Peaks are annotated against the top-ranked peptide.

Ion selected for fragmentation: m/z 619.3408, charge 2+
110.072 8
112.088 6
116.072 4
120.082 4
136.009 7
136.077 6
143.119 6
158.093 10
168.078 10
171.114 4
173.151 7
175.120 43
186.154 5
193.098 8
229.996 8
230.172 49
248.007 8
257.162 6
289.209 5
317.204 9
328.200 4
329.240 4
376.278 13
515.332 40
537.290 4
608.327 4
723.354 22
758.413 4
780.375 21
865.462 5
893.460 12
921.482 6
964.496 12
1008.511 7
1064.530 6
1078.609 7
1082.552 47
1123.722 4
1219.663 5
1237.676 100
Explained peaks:
- y1, 175.120
- y5, 515.332
- y8, 758.413
- y9, 921.482
- b1, 317.204
- b3, 537.290
- b4, 608.327
- b5, 723.354
- b6, 780.375
- b7, 893.460
- b8, 964.496
- y1-NH3, 158.093
- y2-NH3, 257.162
- y3-NH3, 328.200
- a1, 289.209
- a7, 865.462
- precursor, 1237.676
- imm R-NH3, 112.088
- imm Y, 136.077
- whole tag, 230.172
Assignment: (tmt)-SYGADGLAVR
Probability: 0.99
Alternative assignments: none close
Modified residues: a TMT 6/10/11-plex tag on the N-terminus | Formula: C51[13C]4H89N14[15N]O17 | Theoretical neutral mass: 1236.6665 Da | Bond coverage: 9 of 9 | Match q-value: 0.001 | Source protein: ABC transporter permease (H16_A3022, Q0K7C4) | Residues: 111-120 | Organism: Cupriavidus necator | Observed mass: 1236.667 Da | Stretches of unproven order: none

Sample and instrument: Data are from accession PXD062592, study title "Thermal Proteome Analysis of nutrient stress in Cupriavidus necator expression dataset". Sample origin: Cupriavidus necator H16. Sample details: strain: H16; material: cells. Proteolysis was carried out with trypsin. MS/MS acquired on Q Exactive. These are deconvoluted peaks, so an ion of higher charge, the precursor included, can appear at its 1+ m/z.